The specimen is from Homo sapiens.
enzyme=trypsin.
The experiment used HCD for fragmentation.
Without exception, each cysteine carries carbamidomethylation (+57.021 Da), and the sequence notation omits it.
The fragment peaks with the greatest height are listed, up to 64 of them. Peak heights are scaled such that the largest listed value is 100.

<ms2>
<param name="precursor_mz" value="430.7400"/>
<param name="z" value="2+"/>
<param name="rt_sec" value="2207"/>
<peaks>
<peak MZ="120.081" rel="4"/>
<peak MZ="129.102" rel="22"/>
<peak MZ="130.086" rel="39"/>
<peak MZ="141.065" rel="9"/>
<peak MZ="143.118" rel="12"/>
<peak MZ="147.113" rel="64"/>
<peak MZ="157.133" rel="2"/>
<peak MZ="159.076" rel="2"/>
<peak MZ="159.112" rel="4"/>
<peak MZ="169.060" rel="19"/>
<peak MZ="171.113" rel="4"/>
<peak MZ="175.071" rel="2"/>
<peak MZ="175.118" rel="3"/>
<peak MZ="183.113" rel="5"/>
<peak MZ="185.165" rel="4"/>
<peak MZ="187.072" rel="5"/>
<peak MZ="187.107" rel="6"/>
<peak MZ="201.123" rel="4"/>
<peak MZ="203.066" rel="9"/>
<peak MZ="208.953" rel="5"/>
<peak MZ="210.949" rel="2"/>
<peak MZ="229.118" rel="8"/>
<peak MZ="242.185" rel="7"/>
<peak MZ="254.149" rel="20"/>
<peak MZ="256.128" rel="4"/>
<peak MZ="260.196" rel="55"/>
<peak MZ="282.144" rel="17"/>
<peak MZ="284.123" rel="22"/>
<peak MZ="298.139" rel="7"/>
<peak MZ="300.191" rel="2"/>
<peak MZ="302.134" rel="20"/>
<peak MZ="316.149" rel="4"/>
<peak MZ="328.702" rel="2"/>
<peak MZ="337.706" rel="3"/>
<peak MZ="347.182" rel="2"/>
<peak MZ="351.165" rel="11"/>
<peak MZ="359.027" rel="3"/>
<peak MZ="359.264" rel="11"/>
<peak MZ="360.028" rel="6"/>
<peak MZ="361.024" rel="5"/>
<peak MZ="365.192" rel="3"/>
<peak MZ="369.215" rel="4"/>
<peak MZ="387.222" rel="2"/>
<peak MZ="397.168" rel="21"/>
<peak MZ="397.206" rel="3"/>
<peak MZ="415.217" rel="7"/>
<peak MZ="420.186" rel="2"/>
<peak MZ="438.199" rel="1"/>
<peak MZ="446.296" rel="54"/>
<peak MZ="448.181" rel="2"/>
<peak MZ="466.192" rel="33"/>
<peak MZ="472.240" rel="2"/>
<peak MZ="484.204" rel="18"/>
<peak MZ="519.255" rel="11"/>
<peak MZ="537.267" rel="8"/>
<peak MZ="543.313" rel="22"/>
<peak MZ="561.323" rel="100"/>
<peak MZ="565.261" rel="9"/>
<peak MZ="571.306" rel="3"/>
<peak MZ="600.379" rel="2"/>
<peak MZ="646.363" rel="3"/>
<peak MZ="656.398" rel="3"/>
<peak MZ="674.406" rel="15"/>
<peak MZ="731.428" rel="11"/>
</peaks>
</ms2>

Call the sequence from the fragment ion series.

The 2+ precursor ion, m/z 430.7400, has neutral mass 859.465 Da.

The y ions, taken from the C-terminus, build up from water plus a proton (19.018):
y1 147.113: +128.095 = K
y2 260.196: +113.083 = L/I
y3 359.264: +99.068 = V
y4 446.296: +87.032 = S
y5 561.323: +115.027 = tentatively D
y6 674.406: +113.083 = L/I
y7 731.428: +57.022 = G
Remainder from the last y ion to MH+: 129.04 = E

Result: EGL[115.027 Da]SVLK, incomplete where a mass is shown. Read L as L or I.

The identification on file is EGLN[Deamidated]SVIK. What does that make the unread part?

The gap of 115.027 is N[Deamidated], calculated 115.027.
The whole peptide comes to 859.465 Da, against 859.465 measured.

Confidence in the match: 99%
Interpreted peaks:
147.11,y1
260.20,y2
359.26,y3
446.30,y4
561.32,y5
674.41,y6
337.71,y6^2
731.43,y7
187.07,b2
129.10,y1-H2O
130.09,y1-NH3
242.19,y2-H2O
543.31,y5-H2O
656.40,y6-H2O
328.70,y6-H2O^2
169.06,b2-H2O
282.14,b3-H2O
397.17,b4-H2O
484.20,b5-H2O
159.08,a2
143.12,GL-CO internal
159.11,SV-CO internal
171.11,GL internal
175.07,N[Deamidated]S-CO internal
187.11,SV internal
201.12,LN[Deamidated]-CO internal
203.07,N[Deamidated]S internal
229.12,LN[Deamidated] internal
284.12,N[Deamidated]SV-H2O internal
298.14,LN[Deamidated]S-H2O internal
300.19,SVI internal
302.13,N[Deamidated]SV internal
316.15,LN[Deamidated]S internal
415.22,LN[Deamidated]SV internal